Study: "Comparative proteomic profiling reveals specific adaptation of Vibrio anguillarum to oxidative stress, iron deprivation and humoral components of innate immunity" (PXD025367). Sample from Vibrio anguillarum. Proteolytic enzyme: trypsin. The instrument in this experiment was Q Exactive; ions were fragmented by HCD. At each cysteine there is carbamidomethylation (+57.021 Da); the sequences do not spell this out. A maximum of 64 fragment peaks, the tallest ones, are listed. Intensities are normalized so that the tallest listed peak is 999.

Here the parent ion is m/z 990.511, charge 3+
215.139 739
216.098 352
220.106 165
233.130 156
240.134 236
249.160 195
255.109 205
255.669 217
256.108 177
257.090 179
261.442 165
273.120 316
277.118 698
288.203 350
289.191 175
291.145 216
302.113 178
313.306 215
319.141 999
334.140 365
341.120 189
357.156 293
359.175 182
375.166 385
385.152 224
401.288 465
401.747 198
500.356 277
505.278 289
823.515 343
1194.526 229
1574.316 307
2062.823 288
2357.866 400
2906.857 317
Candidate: LTNGFEVTSYIGGEGHNLQEHSVVLIR - tentative
Measured neutral mass: 2968.511 Da
Annotated peaks:
* 288.20 = y2
* 401.29 = y3
* 500.36 = y4
* 823.52 = y7
* 215.14 = b2
* 255.11 = internal-TNG-H2O
* 273.12 = internal-TNG
* 319.14 = internal-NGF
* 334.14 = internal-GFE